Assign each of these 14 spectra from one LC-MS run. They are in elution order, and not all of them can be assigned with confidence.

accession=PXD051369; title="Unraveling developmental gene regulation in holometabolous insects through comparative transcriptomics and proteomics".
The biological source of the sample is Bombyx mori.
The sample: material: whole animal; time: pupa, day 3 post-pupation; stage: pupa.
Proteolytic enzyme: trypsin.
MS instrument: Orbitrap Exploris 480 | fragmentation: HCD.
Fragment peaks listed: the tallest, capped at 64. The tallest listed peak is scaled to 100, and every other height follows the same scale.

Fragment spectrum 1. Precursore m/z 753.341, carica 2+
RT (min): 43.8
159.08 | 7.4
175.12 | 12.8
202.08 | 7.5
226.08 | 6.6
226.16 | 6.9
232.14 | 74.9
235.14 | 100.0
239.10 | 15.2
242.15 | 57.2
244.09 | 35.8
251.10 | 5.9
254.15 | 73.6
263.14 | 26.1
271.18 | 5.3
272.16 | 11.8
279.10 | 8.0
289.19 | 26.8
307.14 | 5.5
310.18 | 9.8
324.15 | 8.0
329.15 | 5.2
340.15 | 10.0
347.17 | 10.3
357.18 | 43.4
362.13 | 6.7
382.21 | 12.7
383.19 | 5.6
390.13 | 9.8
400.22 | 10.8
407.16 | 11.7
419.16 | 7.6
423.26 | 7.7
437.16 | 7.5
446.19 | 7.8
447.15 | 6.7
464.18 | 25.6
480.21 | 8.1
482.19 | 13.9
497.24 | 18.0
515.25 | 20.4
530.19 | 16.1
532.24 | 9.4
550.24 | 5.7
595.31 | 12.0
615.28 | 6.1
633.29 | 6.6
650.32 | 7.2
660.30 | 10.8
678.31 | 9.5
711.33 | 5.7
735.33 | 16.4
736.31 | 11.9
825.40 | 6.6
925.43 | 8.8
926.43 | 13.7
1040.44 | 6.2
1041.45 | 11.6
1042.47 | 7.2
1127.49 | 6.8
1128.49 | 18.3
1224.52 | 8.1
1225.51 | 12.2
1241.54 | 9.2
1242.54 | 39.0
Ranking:
- YVNSDTNDGDLYK selected as M+2 - 0.85
- other - 0.15
Peak annotations:
* 310.18 = y2
* 423.26 = y3
* 595.31 = y5
* 925.43 = y8
* 1127.49 = y10
* 1241.54 = y11
* 263.14 = b2
* 235.14 = a2
* 926.43 = y8 M+1
* 1128.49 = y10 M+1
* 1242.54 = y11 M+1

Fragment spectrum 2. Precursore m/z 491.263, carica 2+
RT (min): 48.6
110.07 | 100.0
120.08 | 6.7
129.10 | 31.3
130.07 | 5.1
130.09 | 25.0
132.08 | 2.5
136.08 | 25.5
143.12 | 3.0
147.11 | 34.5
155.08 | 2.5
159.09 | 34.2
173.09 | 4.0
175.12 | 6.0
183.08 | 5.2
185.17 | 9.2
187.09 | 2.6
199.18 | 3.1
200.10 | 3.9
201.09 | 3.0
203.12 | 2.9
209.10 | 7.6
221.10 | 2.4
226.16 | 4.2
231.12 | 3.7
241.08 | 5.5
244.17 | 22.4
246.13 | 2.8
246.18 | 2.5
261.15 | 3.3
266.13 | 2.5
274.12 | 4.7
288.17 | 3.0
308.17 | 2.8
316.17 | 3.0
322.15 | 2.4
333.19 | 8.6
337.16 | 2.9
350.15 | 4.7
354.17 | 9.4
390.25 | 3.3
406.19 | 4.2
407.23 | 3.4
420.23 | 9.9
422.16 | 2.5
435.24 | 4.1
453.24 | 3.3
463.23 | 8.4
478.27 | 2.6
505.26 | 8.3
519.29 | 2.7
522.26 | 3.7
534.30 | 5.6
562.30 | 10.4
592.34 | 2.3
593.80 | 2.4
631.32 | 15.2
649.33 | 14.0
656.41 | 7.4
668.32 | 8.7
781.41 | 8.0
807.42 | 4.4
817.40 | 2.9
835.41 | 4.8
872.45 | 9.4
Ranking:
- HT[Dehydrated]ELVSWK - 0.65
- HTE[Dehydrated]LVSWK - 0.20
- other - 0.15
The peaks do not settle the modification site.
Peak annotations (first sequence):
* 147.11 = y1
* 333.19 = y2
* 420.23 = y3
* 519.29 = y4
* 221.10 = b2
* 350.15 = b3
* 463.23 = b4
* 562.30 = b5
* 649.33 = b6
* 835.41 = b7
* 129.10 = y1-H2O
* 130.09 = y1-NH3
* 316.17 = y2-NH3
* 631.32 = b6-H2O
* 817.40 = b7-H2O
* 322.15 = a3
* 435.24 = a4
* 534.30 = a5
* 807.42 = a7
* 246.13 = int(SW-CO)
* 274.12 = int(SW)
* 110.07 = Imm-H
* 159.09 = Imm-W

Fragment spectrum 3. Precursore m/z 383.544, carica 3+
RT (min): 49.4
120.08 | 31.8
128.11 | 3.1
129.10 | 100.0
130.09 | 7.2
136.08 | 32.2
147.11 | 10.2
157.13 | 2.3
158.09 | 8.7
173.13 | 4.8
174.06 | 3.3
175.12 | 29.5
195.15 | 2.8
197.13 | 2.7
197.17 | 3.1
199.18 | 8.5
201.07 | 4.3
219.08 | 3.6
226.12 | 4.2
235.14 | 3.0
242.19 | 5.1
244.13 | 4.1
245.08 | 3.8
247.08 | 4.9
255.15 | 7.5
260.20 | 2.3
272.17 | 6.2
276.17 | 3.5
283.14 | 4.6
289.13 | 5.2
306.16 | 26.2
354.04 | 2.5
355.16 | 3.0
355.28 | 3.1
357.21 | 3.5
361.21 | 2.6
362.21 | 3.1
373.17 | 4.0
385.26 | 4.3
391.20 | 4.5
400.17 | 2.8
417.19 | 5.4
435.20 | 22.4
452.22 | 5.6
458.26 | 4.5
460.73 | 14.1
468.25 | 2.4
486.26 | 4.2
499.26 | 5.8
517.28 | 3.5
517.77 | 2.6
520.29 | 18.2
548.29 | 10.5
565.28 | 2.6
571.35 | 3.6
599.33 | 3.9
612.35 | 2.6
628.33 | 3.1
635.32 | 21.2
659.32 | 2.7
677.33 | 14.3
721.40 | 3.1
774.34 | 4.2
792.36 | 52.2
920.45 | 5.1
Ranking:
- ILKDEIEMR selected as M+2 - 0.90
Peak annotations:
* 175.12 = y1
* 306.16 = y2
* 435.20 = y3
* 548.29 = y4
* 677.33 = y5
* 792.36 = y6
* 920.45 = y7
* 460.73 = y7 2+
* 158.09 = y1-NH3
* 289.13 = y2-NH3
* 417.19 = y3-H2O
* 659.32 = y5-H2O
* 774.34 = y6-H2O
* 452.22 = y7-NH3 2+
* 199.18 = a2
* 355.16 = int(KDE-H2O)
* 357.21 = int(LKD)
* 373.17 = int(KDE)
* 486.26 = int(LKDE)

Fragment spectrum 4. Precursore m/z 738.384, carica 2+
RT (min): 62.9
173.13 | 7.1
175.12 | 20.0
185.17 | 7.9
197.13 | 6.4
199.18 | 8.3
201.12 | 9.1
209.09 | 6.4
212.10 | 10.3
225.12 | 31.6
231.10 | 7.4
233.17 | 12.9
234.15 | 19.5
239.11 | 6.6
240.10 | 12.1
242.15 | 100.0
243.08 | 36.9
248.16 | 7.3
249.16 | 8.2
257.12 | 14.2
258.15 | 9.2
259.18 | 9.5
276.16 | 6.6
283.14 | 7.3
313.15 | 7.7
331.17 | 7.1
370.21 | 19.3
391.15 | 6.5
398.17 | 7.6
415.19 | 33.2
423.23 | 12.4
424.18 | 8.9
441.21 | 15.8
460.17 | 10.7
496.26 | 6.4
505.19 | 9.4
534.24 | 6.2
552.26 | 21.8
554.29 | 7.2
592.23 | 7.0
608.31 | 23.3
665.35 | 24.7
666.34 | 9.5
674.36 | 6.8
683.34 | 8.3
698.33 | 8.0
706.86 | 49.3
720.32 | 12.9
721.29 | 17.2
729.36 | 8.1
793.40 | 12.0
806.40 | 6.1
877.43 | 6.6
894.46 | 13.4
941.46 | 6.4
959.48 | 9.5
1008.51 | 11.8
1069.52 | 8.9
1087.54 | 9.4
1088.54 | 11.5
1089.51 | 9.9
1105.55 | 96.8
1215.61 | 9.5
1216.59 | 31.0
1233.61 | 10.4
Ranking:
- LQQPNTQLEFEK selected as M+1 - 0.99
Peak annotations:
* 276.16 = y2
* 423.23 = y3
* 552.26 = y4
* 665.35 = y5
* 793.40 = y6
* 894.46 = y7
* 1008.51 = y8
* 1105.55 = y9
* 1233.61 = y10
* 242.15 = b2
* 370.21 = b3
* 258.15 = y2-H2O
* 877.43 = y7-NH3
* 1087.54 = y9-H2O
* 1088.54 = y9-NH3
* 1215.61 = y10-H2O
* 1216.59 = y10-NH3
* 608.31 = y10-H2O 2+
* 225.12 = b2-NH3
* 729.36 = p-NH3 2+
* 212.10 = int(PN)
* 257.12 = int(QQ)
* 313.15 = int(PNT)
* 441.21 = int(QPNT)
* 683.34 = int(PNTQLE)

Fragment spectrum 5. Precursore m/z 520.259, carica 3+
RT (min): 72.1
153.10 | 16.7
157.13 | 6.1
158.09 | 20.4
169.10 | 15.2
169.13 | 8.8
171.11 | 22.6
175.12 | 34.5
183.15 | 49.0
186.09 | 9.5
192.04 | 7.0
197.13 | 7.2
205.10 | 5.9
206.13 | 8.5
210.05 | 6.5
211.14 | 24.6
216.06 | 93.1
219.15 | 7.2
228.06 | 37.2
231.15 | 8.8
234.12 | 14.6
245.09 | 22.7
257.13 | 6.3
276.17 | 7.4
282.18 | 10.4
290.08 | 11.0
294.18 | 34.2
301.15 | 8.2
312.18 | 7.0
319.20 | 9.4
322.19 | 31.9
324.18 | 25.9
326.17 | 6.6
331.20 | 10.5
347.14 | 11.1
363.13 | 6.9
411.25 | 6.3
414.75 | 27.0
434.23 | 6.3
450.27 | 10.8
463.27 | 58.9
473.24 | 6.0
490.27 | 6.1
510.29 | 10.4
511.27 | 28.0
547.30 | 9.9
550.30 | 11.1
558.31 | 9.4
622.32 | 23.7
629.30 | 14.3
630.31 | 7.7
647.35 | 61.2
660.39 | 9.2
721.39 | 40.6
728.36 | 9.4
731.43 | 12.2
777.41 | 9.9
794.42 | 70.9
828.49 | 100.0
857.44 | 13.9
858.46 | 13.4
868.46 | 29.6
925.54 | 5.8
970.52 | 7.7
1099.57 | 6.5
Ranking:
- NAIC[Carbamidomethyl]ELGNQFVHR selected as M+1 - 0.90
Peak annotations:
* 175.12 = y1
* 312.18 = y2
* 411.25 = y3
* 206.13 = y3 2+
* 558.31 = y4
* 857.44 = y7
* 970.52 = y8
* 1099.57 = y9
* 550.30 = y9 2+
* 630.31 = y10 2+
* 186.09 = b2
* 158.09 = a2

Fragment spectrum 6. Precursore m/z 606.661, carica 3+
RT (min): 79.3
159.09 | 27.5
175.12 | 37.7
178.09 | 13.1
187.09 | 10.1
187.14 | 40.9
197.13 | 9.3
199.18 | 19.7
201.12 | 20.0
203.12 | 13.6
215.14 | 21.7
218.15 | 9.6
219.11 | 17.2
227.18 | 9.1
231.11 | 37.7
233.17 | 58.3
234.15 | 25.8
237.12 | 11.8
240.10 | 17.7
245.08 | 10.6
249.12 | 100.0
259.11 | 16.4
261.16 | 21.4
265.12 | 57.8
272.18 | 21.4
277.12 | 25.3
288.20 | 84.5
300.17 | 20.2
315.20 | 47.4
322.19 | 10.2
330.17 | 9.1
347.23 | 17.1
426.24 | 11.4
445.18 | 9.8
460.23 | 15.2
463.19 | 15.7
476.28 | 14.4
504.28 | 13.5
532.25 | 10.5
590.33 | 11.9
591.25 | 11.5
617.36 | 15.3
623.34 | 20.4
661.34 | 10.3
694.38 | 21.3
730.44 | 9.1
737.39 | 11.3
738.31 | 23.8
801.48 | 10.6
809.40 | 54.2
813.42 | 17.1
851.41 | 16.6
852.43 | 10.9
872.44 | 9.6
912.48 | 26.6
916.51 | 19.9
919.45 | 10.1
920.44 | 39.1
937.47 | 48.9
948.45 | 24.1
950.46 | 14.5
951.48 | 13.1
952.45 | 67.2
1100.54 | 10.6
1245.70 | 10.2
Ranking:
- LTDEISNKDALLTDIR selected as M+1 - 0.99
Peak annotations:
* 175.12 = y1
* 288.20 = y2
* 504.28 = y4
* 617.36 = y5
* 730.44 = y6
* 801.48 = y7
* 916.51 = y8
* 1245.70 = y11
* 623.34 = y11 2+
* 215.14 = b2
* 330.17 = b3
* 197.13 = b2-H2O
* 813.42 = b15-NH3 2+
* 187.14 = a2

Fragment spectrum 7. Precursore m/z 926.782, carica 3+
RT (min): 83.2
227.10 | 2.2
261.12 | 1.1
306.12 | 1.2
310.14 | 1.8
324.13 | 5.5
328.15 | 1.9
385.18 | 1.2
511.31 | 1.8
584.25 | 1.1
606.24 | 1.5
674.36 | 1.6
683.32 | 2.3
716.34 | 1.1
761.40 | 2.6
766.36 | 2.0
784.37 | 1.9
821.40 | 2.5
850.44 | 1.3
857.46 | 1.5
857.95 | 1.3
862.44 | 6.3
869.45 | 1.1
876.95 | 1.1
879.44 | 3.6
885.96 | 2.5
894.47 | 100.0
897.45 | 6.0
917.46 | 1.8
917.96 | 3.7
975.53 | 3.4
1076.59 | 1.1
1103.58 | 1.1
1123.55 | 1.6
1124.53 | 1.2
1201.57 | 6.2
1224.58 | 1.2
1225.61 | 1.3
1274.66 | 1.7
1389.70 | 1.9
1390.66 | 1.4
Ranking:
- DAHPYVTLPETYN[Deamidated]GNQLTSYGGHIK selected as M+2 - 0.85
- other - 0.15
Peak annotations:
* 511.31 = y5
* 674.36 = y6
* 761.40 = y7
* 862.44 = y8
* 975.53 = y9
* 1103.58 = y10
* 1274.66 = y12
* 1389.70 = y13
* 324.13 = b3
* 584.25 = b5
* 683.32 = b6
* 784.37 = b7
* 897.45 = b8
* 1123.55 = b10
* 1224.58 = b11
* 306.12 = b3-H2O
* 766.36 = b7-H2O
* 879.44 = b8-H2O
* 1124.53 = b20-H2O 2+
* 869.45 = a8
* 310.14 = int(PET-H2O)
* 328.15 = int(PET)
* 606.24 = int(PETYN[Deamidated])

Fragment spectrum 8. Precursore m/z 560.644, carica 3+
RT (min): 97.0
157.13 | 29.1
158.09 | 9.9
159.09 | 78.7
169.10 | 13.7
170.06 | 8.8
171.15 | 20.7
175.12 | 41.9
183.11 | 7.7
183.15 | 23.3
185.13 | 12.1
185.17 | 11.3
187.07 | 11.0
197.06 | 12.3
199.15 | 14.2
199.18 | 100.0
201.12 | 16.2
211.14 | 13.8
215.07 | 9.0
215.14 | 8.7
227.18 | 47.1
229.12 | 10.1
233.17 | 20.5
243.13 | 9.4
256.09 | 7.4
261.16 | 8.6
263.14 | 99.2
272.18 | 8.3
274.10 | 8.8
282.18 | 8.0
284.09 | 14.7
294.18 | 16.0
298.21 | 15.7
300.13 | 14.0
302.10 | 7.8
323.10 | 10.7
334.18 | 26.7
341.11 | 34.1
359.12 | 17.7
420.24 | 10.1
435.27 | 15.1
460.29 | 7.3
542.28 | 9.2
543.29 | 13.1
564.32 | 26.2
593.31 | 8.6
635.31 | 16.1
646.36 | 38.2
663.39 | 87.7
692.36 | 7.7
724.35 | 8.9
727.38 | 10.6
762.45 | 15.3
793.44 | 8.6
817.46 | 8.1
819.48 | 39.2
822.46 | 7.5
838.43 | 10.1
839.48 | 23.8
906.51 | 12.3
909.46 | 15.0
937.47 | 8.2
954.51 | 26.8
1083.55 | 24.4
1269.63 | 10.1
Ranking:
- LIALWENNK[Acetyl]VYFK - 0.35
- other - 0.65
Peak annotations:
* 294.18 = y2
* 1083.55 = y8
* 542.28 = y8 2+
* 1269.63 = y9
* 635.31 = y9 2+
* 727.38 = y11 2+
* 227.18 = b2
* 298.21 = b3
* 954.51 = b8
* 822.46 = b7-H2O
* 937.47 = b8-NH3
* 199.18 = a2
* 159.09 = Imm-W

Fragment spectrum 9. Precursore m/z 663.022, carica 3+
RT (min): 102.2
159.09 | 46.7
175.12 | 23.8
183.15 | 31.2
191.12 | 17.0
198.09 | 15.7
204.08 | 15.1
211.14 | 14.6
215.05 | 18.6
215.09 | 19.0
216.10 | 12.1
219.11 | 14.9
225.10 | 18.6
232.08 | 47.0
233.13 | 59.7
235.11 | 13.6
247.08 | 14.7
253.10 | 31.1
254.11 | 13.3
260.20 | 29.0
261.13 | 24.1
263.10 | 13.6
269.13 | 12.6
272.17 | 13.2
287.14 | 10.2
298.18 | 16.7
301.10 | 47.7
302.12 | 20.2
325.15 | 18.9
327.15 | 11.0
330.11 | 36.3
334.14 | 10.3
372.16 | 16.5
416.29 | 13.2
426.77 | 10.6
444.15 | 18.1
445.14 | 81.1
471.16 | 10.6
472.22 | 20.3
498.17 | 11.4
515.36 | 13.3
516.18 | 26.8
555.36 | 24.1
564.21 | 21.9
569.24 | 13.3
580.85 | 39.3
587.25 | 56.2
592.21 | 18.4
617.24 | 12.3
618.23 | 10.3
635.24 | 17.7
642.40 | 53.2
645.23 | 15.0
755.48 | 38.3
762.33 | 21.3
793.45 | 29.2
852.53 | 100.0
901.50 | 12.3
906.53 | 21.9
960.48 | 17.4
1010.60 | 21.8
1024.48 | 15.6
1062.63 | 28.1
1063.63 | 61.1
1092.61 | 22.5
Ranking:
- M[Oxidation]IGIC[Carbamidomethyl]GNLTSAPISPLVAR selected as M+1 - 0.90
Peak annotations:
* 175.12 = y1
* 555.36 = y5
* 642.40 = y6
* 755.48 = y7
* 852.53 = y8
* 426.77 = y8 2+
* 1010.60 = y10
* 261.13 = b2
* 762.33 = b7
* 233.13 = a2
* 298.18 = int(PIS)

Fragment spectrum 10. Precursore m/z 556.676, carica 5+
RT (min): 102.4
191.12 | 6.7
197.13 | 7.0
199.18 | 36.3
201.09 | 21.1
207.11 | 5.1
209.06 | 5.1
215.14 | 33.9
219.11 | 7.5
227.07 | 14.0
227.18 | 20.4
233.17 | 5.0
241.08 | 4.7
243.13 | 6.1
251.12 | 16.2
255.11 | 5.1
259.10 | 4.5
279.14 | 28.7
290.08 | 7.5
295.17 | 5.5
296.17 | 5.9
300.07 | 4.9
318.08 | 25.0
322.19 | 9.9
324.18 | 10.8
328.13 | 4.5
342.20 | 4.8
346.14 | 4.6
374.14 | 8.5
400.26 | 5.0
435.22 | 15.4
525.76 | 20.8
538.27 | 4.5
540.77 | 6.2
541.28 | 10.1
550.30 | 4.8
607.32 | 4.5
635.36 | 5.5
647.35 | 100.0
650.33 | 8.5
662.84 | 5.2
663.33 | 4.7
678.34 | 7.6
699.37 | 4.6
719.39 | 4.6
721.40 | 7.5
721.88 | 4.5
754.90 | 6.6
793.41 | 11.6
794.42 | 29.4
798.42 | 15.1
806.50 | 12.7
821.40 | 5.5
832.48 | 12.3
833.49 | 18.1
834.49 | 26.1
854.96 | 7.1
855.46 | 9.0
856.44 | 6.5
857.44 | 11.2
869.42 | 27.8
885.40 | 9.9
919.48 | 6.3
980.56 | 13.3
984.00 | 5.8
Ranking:
- AEFSGFTAEELSALKEEFLHHQEK selected as M+2 - 0.90
Peak annotations:
* 541.28 = y4
* 678.34 = y5
* 662.84 = y10 2+
* 719.39 = y11 2+
* 754.90 = y12 2+
* 798.42 = y13 2+
* 854.96 = y14 2+
* 919.48 = y15 2+
* 984.00 = y16 2+
* 201.09 = b2
* 525.76 = y8-NH3 2+
* 855.46 = y14 2+ M+1

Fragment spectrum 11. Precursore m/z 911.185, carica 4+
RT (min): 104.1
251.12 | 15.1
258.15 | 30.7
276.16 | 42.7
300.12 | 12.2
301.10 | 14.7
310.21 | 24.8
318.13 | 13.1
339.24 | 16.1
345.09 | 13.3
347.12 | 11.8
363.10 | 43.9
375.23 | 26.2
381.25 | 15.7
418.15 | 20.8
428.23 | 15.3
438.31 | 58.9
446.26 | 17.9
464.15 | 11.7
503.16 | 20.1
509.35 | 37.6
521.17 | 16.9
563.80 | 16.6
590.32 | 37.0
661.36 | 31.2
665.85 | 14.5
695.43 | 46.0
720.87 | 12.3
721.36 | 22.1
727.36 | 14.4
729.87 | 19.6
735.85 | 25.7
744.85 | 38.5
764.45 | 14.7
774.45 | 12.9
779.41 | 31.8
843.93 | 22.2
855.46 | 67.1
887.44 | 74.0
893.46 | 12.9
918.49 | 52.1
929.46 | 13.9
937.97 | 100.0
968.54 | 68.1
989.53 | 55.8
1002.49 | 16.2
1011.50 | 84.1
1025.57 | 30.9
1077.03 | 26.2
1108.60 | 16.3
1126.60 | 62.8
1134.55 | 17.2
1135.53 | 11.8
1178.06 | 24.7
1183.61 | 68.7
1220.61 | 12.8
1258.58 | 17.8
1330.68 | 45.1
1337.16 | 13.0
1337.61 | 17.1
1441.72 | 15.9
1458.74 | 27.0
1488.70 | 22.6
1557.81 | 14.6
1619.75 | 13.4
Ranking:
- KPLVAWC[Carbamidomethyl]IGTC[Carbamidomethyl]SDMFTSEVQFGHAGSLAGSAVEK selected as M+1 - 0.99
Peak annotations:
* 276.16 = y2
* 375.23 = y3
* 446.26 = y4
* 590.32 = y6
* 661.36 = y7
* 774.45 = y8
* 918.49 = y10
* 989.53 = y11
* 1183.61 = y13
* 1330.68 = y14
* 665.85 = y14 2+
* 1458.74 = y15
* 729.87 = y15 2+
* 1557.81 = y16
* 779.41 = y16 2+
* 843.93 = y17 2+
* 887.44 = y18 2+
* 937.97 = y19 2+
* 1011.50 = y20 2+
* 1077.03 = y21 2+
* 1134.55 = y22 2+
* 1178.06 = y23 2+
* 339.24 = b3
* 438.31 = b4
* 509.35 = b5
* 695.43 = b6
* 855.46 = b7
* 428.23 = b7 2+
* 968.54 = b8
* 1025.57 = b9
* 563.80 = b10 2+
* 1488.70 = b13
* 744.85 = b13 2+
* 1619.75 = b14
* 258.15 = y2-H2O
* 1441.72 = y15-NH3
* 720.87 = y15-H2O 2+
* 721.36 = y15-NH3 2+
* 929.46 = y19-NH3 2+
* 1002.49 = y20-H2O 2+
* 1108.60 = b10-H2O
* 735.85 = b13-H2O 2+
* 300.12 = int(TSE-H2O)
* 310.21 = int(PLV)
* 318.13 = int(TSE)
* 345.09 = int(C[Carbamidomethyl]SD-H2O)
* 347.12 = int(WC[Carbamidomethyl])
* 363.10 = int(C[Carbamidomethyl]SD)
* 381.25 = int(PLVA)
* 418.15 = int(AWC[Carbamidomethyl])
* 464.15 = int(TC[Carbamidomethyl]SD)

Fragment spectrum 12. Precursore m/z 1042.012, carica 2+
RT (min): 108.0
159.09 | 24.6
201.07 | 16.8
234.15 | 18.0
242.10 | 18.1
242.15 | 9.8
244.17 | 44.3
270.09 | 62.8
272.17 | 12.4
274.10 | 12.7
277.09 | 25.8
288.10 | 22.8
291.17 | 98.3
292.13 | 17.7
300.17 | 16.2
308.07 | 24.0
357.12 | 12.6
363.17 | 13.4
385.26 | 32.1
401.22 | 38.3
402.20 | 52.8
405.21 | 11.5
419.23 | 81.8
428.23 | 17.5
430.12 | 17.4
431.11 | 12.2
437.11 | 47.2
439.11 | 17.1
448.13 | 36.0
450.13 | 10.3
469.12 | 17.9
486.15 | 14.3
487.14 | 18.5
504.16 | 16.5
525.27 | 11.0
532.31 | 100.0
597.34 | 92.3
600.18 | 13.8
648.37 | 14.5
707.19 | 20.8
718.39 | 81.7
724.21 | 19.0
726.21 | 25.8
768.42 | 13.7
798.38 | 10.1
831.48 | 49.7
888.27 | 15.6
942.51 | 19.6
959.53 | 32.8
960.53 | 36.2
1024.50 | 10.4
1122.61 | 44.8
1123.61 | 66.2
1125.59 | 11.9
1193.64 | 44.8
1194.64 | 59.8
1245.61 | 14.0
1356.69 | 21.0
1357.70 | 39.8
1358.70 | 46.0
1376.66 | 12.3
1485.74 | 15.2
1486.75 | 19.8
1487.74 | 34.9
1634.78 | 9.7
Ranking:
- VGISDAYMTDAFYYQIPK selected as M+1 - 0.60
- other - 0.40
Peak annotations:
* 244.17 = y2
* 648.37 = y5
* 1245.61 = y10
* 1376.66 = y11
* 525.27 = b6-H2O

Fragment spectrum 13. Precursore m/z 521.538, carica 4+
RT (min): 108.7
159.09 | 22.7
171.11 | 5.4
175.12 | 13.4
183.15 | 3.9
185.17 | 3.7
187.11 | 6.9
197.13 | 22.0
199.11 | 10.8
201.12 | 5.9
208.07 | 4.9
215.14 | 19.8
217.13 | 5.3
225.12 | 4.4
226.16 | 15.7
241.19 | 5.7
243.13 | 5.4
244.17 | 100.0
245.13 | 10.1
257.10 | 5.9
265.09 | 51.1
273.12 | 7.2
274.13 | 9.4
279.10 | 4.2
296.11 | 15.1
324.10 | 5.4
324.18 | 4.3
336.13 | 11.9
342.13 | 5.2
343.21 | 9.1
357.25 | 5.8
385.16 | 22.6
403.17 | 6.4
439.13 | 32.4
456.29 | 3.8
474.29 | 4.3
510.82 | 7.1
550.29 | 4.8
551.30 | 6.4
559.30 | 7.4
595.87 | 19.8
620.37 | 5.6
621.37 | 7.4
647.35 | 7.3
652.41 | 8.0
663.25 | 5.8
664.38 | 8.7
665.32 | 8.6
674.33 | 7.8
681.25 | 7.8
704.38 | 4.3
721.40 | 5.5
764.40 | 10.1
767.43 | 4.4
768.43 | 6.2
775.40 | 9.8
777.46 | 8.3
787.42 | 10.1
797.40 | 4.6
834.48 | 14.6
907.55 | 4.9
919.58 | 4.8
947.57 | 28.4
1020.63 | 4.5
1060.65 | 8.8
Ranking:
- EIC[Carbamidomethyl]YDVLGLLDK[Carbamidomethyl]HLIPK - 0.40
- EIC[Carbamidomethyl]YDVLGLLDKH[Carbamidomethyl]LIPK - 0.30
- other - 0.30
The peaks do not settle the modification site.
Peak annotations (first sequence):
* 244.17 = y2
* 357.25 = y3
* 907.55 = y7
* 1020.63 = y8
* 510.82 = y8 2+
* 595.87 = y10 2+
* 652.41 = y11 2+
* 243.13 = b2
* 403.17 = b3
* 681.25 = b5
* 226.16 = y2-H2O
* 225.12 = b2-H2O
* 385.16 = b3-H2O
* 663.25 = b5-H2O
* 215.14 = a2
* 439.13 = int(C[Carbamidomethyl]YD)
* 551.30 = int(LDK[Carbamidomethyl]H)

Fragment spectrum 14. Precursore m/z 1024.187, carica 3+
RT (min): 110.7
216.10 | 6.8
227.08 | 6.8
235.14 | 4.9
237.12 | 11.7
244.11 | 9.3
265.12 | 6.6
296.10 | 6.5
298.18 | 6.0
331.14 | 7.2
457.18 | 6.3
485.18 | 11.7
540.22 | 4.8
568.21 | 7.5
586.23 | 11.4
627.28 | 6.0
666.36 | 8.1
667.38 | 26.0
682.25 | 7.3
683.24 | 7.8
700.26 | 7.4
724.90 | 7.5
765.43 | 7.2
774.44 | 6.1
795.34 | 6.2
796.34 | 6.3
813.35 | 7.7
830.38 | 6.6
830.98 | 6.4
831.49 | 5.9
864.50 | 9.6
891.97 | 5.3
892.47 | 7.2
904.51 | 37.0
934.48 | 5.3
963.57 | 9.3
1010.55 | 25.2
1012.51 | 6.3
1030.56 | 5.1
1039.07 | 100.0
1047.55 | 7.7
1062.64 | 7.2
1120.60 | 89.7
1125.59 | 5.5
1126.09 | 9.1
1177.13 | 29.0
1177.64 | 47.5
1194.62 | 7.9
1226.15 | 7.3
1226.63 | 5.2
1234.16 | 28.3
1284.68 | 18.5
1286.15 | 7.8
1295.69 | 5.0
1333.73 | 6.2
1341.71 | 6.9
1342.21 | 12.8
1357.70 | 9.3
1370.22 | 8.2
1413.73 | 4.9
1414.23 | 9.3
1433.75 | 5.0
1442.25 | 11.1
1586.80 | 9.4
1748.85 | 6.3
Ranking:
- WGSGNTNLYGPDFLVDRDVVVVTINYR selected as M+1 - 0.99
Peak annotations:
* 666.36 = y5
* 765.43 = y6
* 864.50 = y7
* 963.57 = y8
* 1062.64 = y9
* 667.38 = y11 2+
* 724.90 = y12 2+
* 774.44 = y13 2+
* 830.98 = y14 2+
* 904.51 = y15 2+
* 1010.55 = y17 2+
* 1039.07 = y18 2+
* 1120.60 = y19 2+
* 1177.13 = y20 2+
* 1234.16 = y21 2+
* 1284.68 = y22 2+
* 1341.71 = y23 2+
* 1370.22 = y24 2+
* 1413.73 = y25 2+
* 1442.25 = y26 2+
* 244.11 = b2
* 331.14 = b3
* 830.38 = b8
* 1030.56 = y18-NH3 2+
* 1433.75 = y26-NH3 2+
* 485.18 = b5-NH3
* 586.23 = b6-NH3
* 700.26 = b7-NH3
* 813.35 = b8-NH3
* 1357.70 = b25-H2O 2+
* 216.10 = int(NT)
* 1177.64 = y20 2+ M+1
* 1342.21 = y23 2+ M+1
* 1414.23 = y25 2+ M+1